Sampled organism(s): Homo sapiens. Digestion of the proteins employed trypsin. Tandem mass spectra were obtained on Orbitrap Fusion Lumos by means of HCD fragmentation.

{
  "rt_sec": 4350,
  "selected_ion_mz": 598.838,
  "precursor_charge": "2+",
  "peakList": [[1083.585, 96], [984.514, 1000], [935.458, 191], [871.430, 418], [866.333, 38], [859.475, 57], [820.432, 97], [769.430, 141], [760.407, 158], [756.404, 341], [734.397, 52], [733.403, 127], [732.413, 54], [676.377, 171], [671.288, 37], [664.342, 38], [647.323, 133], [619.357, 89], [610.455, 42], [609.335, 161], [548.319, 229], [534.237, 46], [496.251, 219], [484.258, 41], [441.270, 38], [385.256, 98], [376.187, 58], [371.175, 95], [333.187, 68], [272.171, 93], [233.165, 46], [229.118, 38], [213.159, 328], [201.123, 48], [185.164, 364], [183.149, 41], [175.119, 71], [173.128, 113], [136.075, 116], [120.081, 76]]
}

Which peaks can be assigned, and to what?
| m/z | ion |
|---|---|
| 120.08 | imm. F |
| 136.08 | imm. Y |
| 175.12 | y1 |
| 185.16 | a2 |
| 201.12 | internal LD-CO |
| 213.16 | b2 |
| 229.12 | internal LD |
| 333.19 | y3 |
| 376.19 | internal LDF |
| 441.27 | b4 |
| 496.25 | y4 |
| 609.34 | y5 |
| 756.40 | y6 |
| 871.43 | y7 |
| 984.51 | y8 |
| 1083.59 | y9 |

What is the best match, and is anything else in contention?
LVLDFIYTGR
Assignment confidence: very strong, 99%
Likely interfering peptide: LPC[Carbamidomethyl]IYLVDSGGAYLPR (3+, m/z 598.65): y2 272.17, b3 371.18, y3 385.26, b4 484.26, y4 548.32, y5 619.36, b5 647.32, y6 676.38, y7 733.40, b6 760.41, y8 820.43, b7 859.48, y9 935.46